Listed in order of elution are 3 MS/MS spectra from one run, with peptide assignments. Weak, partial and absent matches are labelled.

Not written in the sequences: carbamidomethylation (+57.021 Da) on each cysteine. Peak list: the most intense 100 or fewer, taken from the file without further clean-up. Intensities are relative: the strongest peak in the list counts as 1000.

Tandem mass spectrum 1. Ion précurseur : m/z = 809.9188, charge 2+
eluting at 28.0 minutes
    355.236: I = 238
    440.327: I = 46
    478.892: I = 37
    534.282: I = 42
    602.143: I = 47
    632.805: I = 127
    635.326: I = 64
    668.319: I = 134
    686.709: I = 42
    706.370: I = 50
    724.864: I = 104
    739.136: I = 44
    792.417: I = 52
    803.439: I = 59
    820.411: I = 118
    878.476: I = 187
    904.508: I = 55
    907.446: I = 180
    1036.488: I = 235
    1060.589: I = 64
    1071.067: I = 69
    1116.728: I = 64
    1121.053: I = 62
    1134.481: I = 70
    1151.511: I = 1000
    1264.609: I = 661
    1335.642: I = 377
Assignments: y4 (534.28), y5 (635.33), y6 (706.37), y7 (820.41), y8 (907.45), y9 (1036.49), y10 (1151.51), y11 (1264.61), y11++ (632.81), y12 (1335.64), y12++ (668.32), y13++ (724.86), b4 (355.24), y10-NH3 (1134.48)
Candidates, best first:
1. GILAIDESNATCGK[Methyl]R (likely, 70%)
2. GILAIDESNATCGKR[Methyl] (long shot, 15%)
The site of the modification is ambiguous.

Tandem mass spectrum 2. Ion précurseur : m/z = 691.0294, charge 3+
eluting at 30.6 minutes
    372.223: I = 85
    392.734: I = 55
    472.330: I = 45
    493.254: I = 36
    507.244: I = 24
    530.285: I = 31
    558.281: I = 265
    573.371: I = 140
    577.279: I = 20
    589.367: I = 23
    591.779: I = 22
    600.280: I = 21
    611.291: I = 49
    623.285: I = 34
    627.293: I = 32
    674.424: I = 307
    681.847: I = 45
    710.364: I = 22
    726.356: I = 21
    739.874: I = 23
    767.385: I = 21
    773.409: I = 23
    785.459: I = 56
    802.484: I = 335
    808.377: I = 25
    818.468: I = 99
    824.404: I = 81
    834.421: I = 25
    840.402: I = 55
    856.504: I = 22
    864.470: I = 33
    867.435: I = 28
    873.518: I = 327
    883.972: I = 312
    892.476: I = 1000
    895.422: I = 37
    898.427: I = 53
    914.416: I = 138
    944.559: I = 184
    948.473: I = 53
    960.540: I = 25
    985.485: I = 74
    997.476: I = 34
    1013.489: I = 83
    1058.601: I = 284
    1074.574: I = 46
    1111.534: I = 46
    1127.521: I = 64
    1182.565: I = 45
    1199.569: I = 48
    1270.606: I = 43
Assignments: y4 (472.33), y5 (573.37), y6 (674.42), y7 (802.48), y8 (873.52), y9 (944.56), y10 (1058.60), y17++ (892.48), b5 (558.28), b8 (914.42), b9 (1013.49), b9++ (507.24), b10 (1127.52), y7-NH3 (785.46), y7-H2O++ (392.73), y8-NH3 (856.50), y17-NH3++ (883.97), a5 (530.29), a9 (985.49)
Candidates, best first:
1. TWGGRP[Oxidation]ENVNAAQTTLLAR (likely, 70%)

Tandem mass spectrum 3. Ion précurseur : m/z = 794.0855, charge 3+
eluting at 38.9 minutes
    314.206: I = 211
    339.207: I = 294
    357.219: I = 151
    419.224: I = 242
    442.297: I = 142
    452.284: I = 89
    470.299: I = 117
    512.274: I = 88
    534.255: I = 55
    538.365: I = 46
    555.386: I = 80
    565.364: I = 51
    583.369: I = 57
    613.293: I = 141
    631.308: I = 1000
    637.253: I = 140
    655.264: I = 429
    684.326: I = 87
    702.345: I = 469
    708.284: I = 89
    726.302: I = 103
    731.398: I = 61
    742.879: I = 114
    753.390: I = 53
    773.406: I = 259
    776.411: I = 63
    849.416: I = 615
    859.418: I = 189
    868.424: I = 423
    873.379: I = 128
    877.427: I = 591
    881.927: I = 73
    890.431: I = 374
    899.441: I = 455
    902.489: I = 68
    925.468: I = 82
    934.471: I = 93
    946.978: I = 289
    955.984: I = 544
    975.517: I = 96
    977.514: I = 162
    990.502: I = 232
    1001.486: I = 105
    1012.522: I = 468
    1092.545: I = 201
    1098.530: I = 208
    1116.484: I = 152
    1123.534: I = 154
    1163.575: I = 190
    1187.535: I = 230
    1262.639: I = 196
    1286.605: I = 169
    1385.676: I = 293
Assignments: y4 (419.22), y5 (534.26), y6 (631.31), y7 (702.35), y8 (849.42), y9 (977.51), y10 (1116.48), y11 (1187.54), y12 (1286.61), y13 (1385.68), y14++ (742.88), y17++ (899.44), y18++ (955.98), y19++ (1012.52), b4 (357.22), b5 (470.30), y6-H2O (613.29), y7-H2O (684.33), y17-H2O++ (890.43), y18-H2O++ (946.98), b4-H2O (339.21), b5-H2O (452.28), internal-PTDVV (512.27)
Candidates, best first:
1. GVSLLLPTDVVVADKFAPDANSK + an aluminium ion in place of three protons (+23.958 Da) (site open) (very likely, 90%)
Protein's organism: Arabidopsis thaliana

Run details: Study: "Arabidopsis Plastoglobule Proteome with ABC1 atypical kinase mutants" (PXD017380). Material from Arabidopsis thaliana was analysed. The sample: strain: Col-0; time: 2.5 weeks growth; medium: soil, 16 hour photoperiod. The digesting enzyme was trypsin. The experiment used Q Exactive as its mass spectrometer.